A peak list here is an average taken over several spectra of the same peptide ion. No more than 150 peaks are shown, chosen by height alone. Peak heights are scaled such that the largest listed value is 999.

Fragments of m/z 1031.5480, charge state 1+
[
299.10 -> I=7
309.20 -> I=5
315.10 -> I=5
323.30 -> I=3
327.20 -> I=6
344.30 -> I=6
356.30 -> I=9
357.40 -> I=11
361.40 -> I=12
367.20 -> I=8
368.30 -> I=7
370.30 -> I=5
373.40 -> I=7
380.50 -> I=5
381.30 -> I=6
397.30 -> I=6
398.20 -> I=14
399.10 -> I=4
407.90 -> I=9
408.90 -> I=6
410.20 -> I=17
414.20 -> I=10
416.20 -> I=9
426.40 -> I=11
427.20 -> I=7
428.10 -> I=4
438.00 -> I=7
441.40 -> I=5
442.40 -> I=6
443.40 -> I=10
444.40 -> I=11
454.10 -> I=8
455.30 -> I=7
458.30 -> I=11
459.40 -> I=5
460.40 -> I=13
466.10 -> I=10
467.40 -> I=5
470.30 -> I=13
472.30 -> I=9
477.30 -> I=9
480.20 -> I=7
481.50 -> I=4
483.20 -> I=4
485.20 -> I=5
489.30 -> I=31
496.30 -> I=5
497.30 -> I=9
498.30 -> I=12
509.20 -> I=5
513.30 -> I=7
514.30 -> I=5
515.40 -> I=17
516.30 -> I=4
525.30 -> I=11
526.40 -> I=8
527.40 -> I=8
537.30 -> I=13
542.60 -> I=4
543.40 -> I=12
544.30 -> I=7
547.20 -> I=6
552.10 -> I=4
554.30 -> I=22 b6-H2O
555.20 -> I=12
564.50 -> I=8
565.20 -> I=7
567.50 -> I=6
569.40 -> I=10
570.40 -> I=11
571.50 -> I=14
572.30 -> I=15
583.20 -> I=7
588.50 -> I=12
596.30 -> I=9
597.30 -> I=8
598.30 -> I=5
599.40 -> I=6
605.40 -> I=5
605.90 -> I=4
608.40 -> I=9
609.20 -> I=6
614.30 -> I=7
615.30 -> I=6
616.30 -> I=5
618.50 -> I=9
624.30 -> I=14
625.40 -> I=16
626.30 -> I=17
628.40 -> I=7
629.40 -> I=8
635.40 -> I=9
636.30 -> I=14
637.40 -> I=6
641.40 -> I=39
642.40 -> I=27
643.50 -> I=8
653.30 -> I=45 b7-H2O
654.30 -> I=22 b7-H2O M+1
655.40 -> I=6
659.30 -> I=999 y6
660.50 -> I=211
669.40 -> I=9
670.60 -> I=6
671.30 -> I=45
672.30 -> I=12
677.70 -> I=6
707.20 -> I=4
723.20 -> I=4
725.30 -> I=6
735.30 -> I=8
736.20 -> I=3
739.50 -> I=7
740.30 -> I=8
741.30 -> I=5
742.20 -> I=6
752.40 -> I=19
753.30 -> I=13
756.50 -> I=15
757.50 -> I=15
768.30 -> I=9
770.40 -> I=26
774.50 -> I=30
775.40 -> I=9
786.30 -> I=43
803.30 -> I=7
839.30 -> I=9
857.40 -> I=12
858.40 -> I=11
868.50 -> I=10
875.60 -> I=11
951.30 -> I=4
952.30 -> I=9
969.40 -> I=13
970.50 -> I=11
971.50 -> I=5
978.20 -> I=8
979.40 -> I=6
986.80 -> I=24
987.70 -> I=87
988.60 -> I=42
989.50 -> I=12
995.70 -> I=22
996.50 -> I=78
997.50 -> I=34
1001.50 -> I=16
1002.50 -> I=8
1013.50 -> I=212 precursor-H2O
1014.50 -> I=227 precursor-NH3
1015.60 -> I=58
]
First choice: GVTDAQVVSR 99%
Calculated monoisotopic mass: 1030.5407 Da
Cleavages seen: 1 of 9
Protein: Glycogen synthase (glgA, P0A6U8)
Residues: 50-59
Order taken from the database: G1-D4, A5-R10

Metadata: The sample is from Escherichia coli. Precursors were fragmented using CID. Fragment tolerance: 0.5 m/z.